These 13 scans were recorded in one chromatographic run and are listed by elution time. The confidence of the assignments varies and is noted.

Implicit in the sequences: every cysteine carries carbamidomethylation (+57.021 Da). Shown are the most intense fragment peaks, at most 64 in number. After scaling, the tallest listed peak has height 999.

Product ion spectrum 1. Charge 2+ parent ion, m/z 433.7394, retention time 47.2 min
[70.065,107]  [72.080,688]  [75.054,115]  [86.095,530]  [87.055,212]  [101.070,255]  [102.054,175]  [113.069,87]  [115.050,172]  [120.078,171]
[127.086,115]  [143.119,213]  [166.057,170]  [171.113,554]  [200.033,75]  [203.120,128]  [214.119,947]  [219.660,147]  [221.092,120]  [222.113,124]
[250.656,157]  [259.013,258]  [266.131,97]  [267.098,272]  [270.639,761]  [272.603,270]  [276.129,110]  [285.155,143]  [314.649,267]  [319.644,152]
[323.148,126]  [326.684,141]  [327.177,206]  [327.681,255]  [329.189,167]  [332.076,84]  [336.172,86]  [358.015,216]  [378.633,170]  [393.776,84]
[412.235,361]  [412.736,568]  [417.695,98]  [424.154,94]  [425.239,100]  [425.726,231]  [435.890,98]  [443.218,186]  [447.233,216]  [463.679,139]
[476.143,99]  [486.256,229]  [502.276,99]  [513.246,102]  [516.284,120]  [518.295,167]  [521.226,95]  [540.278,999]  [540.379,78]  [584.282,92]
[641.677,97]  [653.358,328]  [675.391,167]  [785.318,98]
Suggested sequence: [Carbamyl]-AVLPHMR
Reliability: 80%
Interpreted peaks:
443.218 → y(3)+
540.278 → y(4)+
270.639 → y(4)++
653.358 → y(5)+
327.177 → y(5)++
115.050 → b(1)+
214.119 → b(2)+
87.055 → a(1)+
70.065 → immonium P
72.080 → immonium V
86.095 → immonium L/I

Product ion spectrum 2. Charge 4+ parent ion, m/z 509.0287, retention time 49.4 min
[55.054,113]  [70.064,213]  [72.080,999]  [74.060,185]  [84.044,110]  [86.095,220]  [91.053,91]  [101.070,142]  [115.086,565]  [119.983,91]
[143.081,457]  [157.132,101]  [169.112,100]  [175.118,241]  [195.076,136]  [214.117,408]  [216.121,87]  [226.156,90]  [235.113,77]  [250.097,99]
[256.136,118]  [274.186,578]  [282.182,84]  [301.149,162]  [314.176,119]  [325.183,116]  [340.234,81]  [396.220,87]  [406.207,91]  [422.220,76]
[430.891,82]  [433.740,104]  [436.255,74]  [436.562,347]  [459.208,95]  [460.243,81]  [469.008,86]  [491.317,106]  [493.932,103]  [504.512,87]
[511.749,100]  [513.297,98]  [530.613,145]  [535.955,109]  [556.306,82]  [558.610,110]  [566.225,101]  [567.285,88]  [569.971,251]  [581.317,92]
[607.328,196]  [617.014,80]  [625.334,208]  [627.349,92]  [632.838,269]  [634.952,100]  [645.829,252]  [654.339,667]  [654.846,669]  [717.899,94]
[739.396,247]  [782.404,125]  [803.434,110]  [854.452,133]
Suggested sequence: AAALTQAVPK[Carbamyl]IDRHEDVR
Reliability: 85%
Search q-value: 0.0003; From protein: CBS domain-containing protein (cbs, I3R769); Location: 63-80
Interpreted peaks:
175.118 → y(1)+
274.186 → y(2)+
406.207 → y(6)++
654.339 → y(10)++
436.562 → y(10)+++
739.396 → y(12)++
803.434 → y(13)++
535.955 → y(13)+++
607.328 → y(15)+++
143.081 → b(2)+
214.117 → b(3)+
556.306 → b(6)+
627.349 → b(7)+
511.749 → y(8)-NH3++
645.829 → y(10)-NH3++
115.086 → a(2)+
301.149 → int(TQA)
396.220 → int(QAVP)
70.064 → immonium P
72.080 → immonium V
74.060 → immonium T
84.044 → immonium E-H2O
86.095 → immonium L/I
101.070 → immonium Q
654.846 → y(10)++ isotope

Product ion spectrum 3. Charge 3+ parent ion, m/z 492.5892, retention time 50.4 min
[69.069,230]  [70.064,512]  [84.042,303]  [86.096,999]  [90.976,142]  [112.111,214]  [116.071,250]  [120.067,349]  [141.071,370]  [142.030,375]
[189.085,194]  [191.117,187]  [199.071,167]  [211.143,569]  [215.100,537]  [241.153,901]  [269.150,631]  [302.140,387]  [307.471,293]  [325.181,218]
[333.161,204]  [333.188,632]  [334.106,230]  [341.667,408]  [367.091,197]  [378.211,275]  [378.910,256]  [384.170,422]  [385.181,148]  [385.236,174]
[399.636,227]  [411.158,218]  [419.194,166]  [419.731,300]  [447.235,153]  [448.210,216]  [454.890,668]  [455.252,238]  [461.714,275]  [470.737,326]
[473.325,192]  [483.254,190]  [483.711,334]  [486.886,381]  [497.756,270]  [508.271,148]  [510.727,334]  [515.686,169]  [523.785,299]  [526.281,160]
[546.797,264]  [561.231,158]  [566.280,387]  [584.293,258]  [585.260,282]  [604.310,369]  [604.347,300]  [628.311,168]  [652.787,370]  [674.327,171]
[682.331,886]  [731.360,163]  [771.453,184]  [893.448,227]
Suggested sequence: [Delta:H(2)C(2)]-IEDVTPIPHDGTR
Reliability: 75%
Interpreted peaks:
333.188 → y(3)+
448.210 → y(4)+
682.331 → y(6)+
341.667 → y(6)++
546.797 → y(10)++
604.310 → y(11)++
269.150 → b(2)+
384.170 → b(3)+
483.254 → b(4)+
584.293 → b(5)+
566.280 → b(5)-H2O+
112.111 → a(1)+
241.153 → a(2)+
455.252 → a(4)+
70.064 → immonium P
86.096 → immonium L/I

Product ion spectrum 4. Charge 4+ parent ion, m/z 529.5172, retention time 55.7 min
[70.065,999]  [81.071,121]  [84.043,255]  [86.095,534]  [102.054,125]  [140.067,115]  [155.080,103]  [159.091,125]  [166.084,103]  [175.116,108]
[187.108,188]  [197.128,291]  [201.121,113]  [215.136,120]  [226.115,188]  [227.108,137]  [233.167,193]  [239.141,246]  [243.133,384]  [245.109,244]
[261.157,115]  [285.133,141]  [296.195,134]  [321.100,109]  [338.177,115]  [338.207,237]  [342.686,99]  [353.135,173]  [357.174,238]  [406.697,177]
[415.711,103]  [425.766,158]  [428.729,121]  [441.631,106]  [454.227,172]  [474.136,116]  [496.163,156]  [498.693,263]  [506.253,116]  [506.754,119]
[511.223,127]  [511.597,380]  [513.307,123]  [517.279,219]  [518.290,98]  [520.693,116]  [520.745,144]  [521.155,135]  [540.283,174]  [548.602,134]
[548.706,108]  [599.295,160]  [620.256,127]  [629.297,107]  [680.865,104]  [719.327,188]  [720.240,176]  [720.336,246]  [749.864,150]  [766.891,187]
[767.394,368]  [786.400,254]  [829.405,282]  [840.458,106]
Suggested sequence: none found

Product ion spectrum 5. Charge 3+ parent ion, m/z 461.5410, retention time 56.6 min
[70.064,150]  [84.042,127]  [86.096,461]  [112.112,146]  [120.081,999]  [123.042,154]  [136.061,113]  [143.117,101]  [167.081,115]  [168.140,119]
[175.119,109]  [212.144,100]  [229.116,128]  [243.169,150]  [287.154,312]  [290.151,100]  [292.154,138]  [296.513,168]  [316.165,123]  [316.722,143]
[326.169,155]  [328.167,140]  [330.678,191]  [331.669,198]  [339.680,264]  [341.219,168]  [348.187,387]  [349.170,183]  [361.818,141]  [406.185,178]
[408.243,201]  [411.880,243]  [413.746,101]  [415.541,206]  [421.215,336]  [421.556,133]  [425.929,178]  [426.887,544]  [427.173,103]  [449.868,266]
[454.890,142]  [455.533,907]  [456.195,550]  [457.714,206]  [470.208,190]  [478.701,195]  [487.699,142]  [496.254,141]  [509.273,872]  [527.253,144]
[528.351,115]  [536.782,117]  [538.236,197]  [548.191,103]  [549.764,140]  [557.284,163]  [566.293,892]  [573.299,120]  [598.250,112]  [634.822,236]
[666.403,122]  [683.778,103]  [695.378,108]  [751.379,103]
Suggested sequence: unknown

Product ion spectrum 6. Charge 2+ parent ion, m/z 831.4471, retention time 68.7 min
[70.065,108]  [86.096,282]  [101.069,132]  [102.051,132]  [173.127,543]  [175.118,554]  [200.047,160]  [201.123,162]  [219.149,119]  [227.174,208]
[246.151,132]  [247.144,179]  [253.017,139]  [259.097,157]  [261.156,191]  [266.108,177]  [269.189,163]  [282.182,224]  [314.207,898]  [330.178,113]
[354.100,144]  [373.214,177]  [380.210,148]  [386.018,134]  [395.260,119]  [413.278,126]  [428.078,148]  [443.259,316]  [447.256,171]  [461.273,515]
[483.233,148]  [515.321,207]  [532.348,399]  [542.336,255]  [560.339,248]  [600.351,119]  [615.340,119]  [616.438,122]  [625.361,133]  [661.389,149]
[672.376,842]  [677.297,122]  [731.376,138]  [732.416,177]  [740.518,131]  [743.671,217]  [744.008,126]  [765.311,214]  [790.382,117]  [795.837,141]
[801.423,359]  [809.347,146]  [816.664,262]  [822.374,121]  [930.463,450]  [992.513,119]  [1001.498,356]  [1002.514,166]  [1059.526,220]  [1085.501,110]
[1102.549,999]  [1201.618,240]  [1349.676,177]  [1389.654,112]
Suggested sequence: SILFVTAEEPSK[Carbamyl]AAR
Reliability: 85%
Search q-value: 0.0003; From protein: Large ribosomal subunit protein uL4 (rpl4LP, I3R7Q8); Location: 193-207
Interpreted peaks:
175.118 → y(1)+
246.151 → y(2)+
672.376 → y(6)+
801.423 → y(7)+
930.463 → y(8)+
1001.498 → y(9)+
1102.549 → y(10)+
1201.618 → y(11)+
731.376 → y(13)++
201.123 → b(2)+
314.207 → b(3)+
461.273 → b(4)+
560.339 → b(5)+
661.389 → b(6)+
732.416 → b(7)+
1085.501 → y(10)-NH3+
443.259 → b(4)-H2O+
542.336 → b(5)-H2O+
173.127 → a(2)+
532.348 → a(5)+
219.149 → int(FV-CO)
227.174 → int(IL)
247.144 → int(FV)
261.156 → int(LF)
330.178 → int(SK[Carbamyl]A)
70.065 → immonium P
86.096 → immonium L/I

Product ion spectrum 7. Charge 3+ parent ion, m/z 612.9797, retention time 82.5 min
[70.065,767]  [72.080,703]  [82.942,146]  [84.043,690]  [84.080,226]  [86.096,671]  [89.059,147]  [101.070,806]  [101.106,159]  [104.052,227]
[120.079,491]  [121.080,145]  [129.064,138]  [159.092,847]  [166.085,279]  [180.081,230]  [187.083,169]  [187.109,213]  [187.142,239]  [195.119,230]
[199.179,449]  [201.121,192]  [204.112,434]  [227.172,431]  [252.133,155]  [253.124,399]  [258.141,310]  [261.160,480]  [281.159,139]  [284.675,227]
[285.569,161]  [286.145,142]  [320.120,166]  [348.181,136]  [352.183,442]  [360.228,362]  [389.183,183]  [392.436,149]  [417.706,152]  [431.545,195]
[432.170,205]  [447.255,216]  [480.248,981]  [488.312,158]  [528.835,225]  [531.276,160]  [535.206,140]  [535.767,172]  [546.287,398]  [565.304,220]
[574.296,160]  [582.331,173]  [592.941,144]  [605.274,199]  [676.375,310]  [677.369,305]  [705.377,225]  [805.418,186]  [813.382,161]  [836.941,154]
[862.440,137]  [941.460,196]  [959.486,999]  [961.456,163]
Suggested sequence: LLSSYWQPGEGMLVEK
Reliability: 90%
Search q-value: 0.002; From protein: DUF5808 domain-containing protein (HFX_1985, I3R618); Location: 25-40
Interpreted peaks:
488.312 → y(4)+
676.375 → y(6)+
805.418 → y(7)+
862.440 → y(8)+
959.486 → y(9)+
480.248 → y(9)++
535.767 → y(10)-NH3++
199.179 → a(2)+
70.065 → immonium P
72.080 → immonium V
84.080 → immonium K-NH3
86.096 → immonium L/I
104.052 → immonium M
159.092 → immonium W

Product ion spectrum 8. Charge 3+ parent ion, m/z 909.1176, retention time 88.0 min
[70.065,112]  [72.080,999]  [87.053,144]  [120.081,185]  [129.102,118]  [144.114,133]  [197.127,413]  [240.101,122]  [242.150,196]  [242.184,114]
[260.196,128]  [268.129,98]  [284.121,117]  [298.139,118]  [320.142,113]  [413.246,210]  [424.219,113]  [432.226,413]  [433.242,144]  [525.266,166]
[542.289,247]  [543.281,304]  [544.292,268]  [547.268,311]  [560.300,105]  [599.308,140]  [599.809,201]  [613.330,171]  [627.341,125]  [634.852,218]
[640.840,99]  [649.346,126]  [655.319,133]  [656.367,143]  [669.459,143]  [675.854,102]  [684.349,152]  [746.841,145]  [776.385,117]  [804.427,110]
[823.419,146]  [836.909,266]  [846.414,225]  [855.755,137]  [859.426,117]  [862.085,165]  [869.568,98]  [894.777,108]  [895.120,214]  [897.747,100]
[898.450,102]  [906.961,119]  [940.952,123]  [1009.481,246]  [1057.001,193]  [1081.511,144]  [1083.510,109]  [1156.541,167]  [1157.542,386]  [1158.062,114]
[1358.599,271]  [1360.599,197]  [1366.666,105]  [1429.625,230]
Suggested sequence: AAVK[Carbamyl]EALNDKNVASDFYDALDGEVK
Reliability: 40%
Interpreted peaks:
547.268 → y(5)+
846.414 → y(8)+
1009.481 → y(9)+
1156.541 → y(10)+
1358.599 → y(12)+
1429.625 → y(13)+
1057.001 → y(19)++
242.150 → b(3)+
413.246 → b(4)+
542.289 → b(5)+
613.330 → b(6)+
599.308 → b(11)++
129.102 → y(1)-H2O+
1083.510 → y(20)-H2O++
525.266 → b(5)-NH3+
823.419 → b(8)-NH3+
675.854 → b(13)-NH3++
776.385 → b(15)-H2O++
1081.511 → b(20)-NH3++
72.080 → immonium V
120.081 → immonium F
599.809 → b(11)++ isotope

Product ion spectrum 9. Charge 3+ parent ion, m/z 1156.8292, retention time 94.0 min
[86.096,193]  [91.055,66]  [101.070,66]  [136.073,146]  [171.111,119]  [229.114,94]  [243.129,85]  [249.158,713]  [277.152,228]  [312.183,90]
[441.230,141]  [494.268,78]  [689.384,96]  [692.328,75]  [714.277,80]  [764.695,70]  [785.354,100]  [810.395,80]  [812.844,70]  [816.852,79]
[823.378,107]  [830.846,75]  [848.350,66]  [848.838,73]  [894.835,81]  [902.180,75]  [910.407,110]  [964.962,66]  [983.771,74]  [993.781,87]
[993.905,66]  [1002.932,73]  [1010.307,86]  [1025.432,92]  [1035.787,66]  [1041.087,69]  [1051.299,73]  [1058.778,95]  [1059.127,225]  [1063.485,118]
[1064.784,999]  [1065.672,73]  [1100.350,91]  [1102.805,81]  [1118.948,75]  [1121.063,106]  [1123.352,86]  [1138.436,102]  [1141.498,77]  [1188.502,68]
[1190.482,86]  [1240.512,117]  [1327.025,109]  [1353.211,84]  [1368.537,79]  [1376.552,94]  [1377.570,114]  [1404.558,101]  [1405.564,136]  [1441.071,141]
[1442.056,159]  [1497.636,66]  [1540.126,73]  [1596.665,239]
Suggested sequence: YLPTLETGDNQSFVDAYQSEYDSMPDSFAR and a sodium ion in place of a proton (+21.982 Da), position not fixed by the fragments
Reliability: 40%
Interpreted peaks:
692.328 → y(6)+
823.378 → y(7)+
910.407 → y(8)+
1025.432 → y(9)+
1188.502 → y(10)+
1404.558 → y(12)+
848.350 → y(14)++
1118.948 → y(19)++
1376.552 → y(24)++
1441.071 → y(25)++
1497.636 → y(26)++
1596.665 → y(28)++
1064.784 → y(28)+++
277.152 → b(2)+
249.158 → a(2)+
441.230 → int(PTLE)
86.096 → immonium L/I
101.070 → immonium Q
136.073 → immonium Y
1405.564 → y(12)+ isotope

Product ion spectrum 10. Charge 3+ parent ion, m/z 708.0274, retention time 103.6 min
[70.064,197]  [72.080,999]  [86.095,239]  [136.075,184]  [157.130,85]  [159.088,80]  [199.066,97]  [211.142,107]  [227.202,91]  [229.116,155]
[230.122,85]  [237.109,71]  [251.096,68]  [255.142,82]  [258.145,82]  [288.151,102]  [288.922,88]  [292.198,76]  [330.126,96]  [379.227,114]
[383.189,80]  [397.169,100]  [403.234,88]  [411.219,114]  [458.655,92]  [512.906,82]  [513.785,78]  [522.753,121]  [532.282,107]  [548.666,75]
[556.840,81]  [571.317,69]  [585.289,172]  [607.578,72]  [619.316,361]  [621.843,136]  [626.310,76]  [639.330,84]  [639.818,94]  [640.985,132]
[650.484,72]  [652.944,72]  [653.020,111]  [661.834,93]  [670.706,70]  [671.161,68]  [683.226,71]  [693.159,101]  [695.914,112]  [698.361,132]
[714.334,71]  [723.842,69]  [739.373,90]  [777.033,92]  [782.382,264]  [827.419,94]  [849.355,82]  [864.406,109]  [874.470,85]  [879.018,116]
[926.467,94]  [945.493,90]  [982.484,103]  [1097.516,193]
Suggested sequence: LDDAGLIEVVDTVYSEK[Carbamyl]GR
Reliability: 90%
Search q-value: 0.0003; From protein: ArsR family regulatory protein (arsR, I3R510); Location: 76-94
Interpreted peaks:
403.234 → y(3)+
532.282 → y(4)+
619.316 → y(5)+
782.382 → y(6)+
982.484 → y(8)+
1097.516 → y(9)+
229.116 → b(2)+
585.289 → b(6)+
698.361 → b(7)+
827.419 → b(8)+
926.467 → b(9)+
864.406 → y(7)-NH3+
639.330 → y(11)-H2O++
639.818 → y(11)-NH3++
397.169 → b(4)-H2O+
72.080 → immonium V
86.095 → immonium L/I
136.075 → immonium Y

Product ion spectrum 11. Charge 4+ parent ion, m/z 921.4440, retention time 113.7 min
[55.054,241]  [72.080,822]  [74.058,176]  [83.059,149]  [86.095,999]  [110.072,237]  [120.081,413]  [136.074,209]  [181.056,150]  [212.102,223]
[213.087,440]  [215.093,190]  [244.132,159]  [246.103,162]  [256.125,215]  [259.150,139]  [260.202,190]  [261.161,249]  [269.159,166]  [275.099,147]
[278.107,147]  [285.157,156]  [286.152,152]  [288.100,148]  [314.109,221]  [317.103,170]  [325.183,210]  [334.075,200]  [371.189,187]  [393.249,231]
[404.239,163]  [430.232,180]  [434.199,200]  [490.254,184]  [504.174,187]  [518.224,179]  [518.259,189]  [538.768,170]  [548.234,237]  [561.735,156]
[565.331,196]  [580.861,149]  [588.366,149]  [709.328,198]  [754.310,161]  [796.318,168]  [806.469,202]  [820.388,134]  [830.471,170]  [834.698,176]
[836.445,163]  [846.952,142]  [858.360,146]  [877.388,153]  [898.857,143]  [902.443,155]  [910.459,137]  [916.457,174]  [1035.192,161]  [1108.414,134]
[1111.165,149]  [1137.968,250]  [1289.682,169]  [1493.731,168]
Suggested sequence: no peptide assigned

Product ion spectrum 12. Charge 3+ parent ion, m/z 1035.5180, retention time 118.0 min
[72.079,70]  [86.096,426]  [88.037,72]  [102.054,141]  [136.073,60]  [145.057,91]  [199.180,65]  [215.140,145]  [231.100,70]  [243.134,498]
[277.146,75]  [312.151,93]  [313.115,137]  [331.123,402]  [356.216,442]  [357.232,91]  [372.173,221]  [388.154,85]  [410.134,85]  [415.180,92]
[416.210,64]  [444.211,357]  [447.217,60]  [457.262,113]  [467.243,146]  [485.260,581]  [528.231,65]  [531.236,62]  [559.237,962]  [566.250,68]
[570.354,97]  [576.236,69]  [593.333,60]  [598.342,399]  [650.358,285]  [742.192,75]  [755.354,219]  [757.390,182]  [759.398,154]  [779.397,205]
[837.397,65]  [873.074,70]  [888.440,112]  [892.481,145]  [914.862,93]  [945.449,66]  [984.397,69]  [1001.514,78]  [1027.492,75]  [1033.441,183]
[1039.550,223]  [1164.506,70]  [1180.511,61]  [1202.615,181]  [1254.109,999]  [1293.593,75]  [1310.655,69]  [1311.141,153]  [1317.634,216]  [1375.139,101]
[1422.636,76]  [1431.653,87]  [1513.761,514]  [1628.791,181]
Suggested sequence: IEIEIPDEVSAEVSNLELTIEGPNGSVTK with a sodium ion in place of a proton (+21.982 Da); the site is not settled
Reliability: 40%
Interpreted peaks:
759.398 → y(8)+
888.440 → y(9)+
1001.514 → y(10)+
1254.109 → y(24)++
1310.655 → y(25)++
243.134 → b(2)+
356.216 → b(3)+
485.260 → b(4)+
598.342 → b(5)+
215.140 → a(2)+
457.262 → a(4)+
372.173 → int(EIE)
444.211 → int(SNLE)
72.079 → immonium V
86.096 → immonium L/I
102.054 → immonium E

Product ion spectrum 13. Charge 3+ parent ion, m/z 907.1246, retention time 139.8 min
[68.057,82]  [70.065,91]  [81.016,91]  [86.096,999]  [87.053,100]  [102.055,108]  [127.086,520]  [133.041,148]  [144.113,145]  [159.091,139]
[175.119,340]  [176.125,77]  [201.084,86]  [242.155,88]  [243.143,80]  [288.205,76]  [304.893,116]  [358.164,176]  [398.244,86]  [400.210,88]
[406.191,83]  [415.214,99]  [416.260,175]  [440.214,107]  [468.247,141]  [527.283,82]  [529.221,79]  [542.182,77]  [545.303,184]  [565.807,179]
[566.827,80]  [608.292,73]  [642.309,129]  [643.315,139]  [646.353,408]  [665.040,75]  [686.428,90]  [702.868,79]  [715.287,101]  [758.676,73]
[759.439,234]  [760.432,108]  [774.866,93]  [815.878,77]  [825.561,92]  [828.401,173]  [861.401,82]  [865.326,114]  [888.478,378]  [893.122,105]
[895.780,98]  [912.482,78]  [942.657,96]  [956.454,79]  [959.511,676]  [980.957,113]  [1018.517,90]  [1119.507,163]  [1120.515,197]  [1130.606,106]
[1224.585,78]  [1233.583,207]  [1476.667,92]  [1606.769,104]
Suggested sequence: IGVQEDWGAYIEDLK[Carbamyl]AEITEQLR
Reliability: 90%
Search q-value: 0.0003; From protein: A-type ATP synthase subunit A (atpA, I3R1D1); Location: 561-583
Interpreted peaks:
175.119 → y(1)+
288.205 → y(2)+
416.260 → y(3)+
545.303 → y(4)+
646.353 → y(5)+
759.439 → y(6)+
888.478 → y(7)+
959.511 → y(8)+
1130.606 → y(9)+
565.807 → y(9)++
398.244 → b(4)+
527.283 → b(5)+
642.309 → b(6)+
828.401 → b(7)+
956.454 → b(9)+
1119.507 → b(10)+
1476.667 → b(13)+
980.957 → b(17)++
243.143 → int(K[Carbamyl]A)
358.164 → int(IED)
86.096 → immonium L/I
102.055 → immonium E
159.091 → immonium W
1120.515 → b(10)+ isotope

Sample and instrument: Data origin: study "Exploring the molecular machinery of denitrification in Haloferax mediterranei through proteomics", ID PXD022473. The sample was taken from Haloferax mediterranei ATCC 33500. Conditions of this sample: strain: R-4 (ATCC 33500); material: membrane fraction (detergent micelles); genotype: wild type; treatment: anaerobic with 50 mM nitrate (denitrifying); time: 6 days anaerobic incubation; medium: 20% salt water with 0.5% yeast extract; extract: Triton X-100 solubilised membrane proteins; method: reversed-phase peptide LC, positive ESI QTOF, Auto MS/MS. Peptides were produced with trypsin as the protease. Fragmentation by CID.